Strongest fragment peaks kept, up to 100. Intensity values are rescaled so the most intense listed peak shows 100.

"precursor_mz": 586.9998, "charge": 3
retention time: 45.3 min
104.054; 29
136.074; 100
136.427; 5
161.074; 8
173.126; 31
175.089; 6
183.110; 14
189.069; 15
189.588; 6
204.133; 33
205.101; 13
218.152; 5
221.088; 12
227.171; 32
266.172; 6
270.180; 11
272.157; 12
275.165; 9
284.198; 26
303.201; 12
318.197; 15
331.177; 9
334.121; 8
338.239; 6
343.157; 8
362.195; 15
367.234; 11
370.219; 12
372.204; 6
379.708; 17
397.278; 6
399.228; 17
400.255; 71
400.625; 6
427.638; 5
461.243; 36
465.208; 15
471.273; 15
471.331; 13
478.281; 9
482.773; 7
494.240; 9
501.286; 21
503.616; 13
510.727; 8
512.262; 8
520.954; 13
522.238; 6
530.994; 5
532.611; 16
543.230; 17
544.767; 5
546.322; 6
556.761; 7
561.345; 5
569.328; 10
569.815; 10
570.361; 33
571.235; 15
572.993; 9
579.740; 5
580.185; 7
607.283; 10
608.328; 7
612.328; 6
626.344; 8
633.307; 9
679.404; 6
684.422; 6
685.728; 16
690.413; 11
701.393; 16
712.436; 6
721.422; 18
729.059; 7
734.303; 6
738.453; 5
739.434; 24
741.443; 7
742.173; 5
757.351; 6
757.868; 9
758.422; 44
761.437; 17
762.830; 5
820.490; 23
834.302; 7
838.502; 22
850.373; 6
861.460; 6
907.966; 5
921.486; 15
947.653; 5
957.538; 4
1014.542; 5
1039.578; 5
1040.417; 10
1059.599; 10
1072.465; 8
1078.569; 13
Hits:
#1 ILGLGDLGVYGMGIPVGK (0.99)
Monoisotopic mass: 1757.9750 Da; Explained intensity: 47%; From protein: NAD-dependent malic enzyme, mitochondrial (ME2, P23368); Stretches of unproven order: G5-D6, L7-G8, G13-I14, G17-K18
Ion assignments:
Imm-Y 136.074
y4 400.255
y8 758.422
y9++ 461.243
y6 570.361
y2 204.133
b2 227.171
Imm-M 104.054
b3 284.198
b8 739.434
b9-H2O 820.490
b9 838.502
b8-H2O 721.422
y8++ 379.708
y7 701.393
internal GM 189.069
y9 921.486
y3 303.201
internal GIPV 367.234
internal LGV 270.180
b6 569.328
internal GM-CO 161.074
b4 397.278

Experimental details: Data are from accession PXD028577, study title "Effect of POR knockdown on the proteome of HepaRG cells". Sample origin: Homo sapiens. Conditions of this sample: strain: HepaRG; material: differentiated HepaRG cells; genotype: vector control. The enzyme used for digestion was trypsin. Spectra from 6550 iFunnel Q-TOF LC/MS.